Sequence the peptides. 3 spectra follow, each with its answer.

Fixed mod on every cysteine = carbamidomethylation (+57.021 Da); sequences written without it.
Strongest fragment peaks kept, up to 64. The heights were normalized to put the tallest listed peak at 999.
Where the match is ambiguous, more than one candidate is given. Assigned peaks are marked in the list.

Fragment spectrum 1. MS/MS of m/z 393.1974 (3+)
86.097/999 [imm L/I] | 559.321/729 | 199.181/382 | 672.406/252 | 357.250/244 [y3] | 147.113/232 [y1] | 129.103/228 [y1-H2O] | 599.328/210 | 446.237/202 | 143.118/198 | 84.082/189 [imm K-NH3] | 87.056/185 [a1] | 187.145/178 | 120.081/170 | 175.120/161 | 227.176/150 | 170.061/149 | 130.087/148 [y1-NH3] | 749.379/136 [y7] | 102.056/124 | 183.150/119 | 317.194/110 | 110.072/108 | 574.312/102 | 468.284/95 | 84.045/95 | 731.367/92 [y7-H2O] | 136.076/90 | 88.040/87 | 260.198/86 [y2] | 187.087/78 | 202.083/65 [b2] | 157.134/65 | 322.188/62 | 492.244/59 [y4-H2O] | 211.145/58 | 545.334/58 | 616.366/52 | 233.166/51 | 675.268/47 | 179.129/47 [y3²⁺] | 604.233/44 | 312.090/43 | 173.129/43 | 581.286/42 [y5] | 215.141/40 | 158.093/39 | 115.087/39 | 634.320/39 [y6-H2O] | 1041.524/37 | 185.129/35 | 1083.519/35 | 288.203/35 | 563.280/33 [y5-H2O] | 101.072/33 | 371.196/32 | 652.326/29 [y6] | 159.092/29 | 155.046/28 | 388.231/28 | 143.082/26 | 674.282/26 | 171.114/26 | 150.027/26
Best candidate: NSNLPAAEPLK plus an aluminium ion in place of three protons (+23.958 Da), site not determined
Estimated probability: 90%

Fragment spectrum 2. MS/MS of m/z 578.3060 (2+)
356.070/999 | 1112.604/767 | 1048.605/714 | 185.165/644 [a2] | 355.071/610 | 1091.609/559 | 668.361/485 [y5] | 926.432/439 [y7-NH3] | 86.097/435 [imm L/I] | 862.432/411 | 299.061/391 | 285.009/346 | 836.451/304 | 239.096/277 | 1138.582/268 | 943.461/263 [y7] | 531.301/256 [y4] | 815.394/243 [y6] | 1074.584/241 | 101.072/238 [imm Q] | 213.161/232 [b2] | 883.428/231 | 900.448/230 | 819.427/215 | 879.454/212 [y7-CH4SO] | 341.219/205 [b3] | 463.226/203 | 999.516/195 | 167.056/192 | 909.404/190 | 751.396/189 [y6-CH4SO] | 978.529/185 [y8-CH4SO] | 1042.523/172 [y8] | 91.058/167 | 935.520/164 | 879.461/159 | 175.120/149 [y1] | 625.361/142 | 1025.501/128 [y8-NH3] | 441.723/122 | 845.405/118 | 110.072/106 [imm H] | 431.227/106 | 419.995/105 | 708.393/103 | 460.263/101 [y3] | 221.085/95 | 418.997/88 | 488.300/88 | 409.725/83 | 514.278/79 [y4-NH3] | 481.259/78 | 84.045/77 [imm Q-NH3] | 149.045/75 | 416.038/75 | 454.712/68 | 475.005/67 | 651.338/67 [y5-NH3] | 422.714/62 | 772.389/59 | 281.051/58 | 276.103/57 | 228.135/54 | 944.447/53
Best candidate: IVQM(+15.99)HANK(+43.01)R
Estimated probability: 85%
Mods: oxidation on M4 and carbamylation on K8
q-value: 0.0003

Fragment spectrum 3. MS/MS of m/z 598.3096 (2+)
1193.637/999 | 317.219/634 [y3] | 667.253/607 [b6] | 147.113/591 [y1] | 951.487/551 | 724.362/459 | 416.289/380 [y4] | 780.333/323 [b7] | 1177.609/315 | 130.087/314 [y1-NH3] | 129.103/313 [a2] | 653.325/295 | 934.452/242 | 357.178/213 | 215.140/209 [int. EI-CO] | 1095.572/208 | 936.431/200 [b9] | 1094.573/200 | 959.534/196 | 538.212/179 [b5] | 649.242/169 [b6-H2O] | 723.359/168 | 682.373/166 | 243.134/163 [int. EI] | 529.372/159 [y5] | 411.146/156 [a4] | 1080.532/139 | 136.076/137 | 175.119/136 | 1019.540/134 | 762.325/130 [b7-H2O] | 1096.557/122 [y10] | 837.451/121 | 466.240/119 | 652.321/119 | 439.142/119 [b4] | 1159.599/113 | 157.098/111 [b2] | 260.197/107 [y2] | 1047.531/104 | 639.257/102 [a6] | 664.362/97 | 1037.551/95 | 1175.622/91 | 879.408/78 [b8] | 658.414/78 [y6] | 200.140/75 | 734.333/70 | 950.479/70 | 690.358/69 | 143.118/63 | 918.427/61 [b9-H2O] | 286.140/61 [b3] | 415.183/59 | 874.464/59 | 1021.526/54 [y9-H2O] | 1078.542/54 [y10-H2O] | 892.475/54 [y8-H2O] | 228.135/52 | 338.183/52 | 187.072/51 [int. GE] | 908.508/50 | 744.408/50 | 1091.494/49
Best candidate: VGEEVEIVGIK + an aluminium ion in place of three protons (+23.958 Da) (site open)
Estimated probability: 90%

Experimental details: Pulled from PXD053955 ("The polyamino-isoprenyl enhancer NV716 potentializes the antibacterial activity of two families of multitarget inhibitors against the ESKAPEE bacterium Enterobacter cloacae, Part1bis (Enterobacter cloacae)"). In terms of species, the sample is from Enterobacter cloacae. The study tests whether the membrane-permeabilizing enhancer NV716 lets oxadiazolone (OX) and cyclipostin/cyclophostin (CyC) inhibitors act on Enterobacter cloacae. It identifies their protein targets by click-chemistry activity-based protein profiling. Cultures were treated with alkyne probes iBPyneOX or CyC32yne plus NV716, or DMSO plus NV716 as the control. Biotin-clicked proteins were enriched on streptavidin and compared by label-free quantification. Protease used: trypsin. Instrument of acquisition: Q Exactive Plus. Processing: isotope clusters collapsed and converted to charge 1; other peaks left as measured.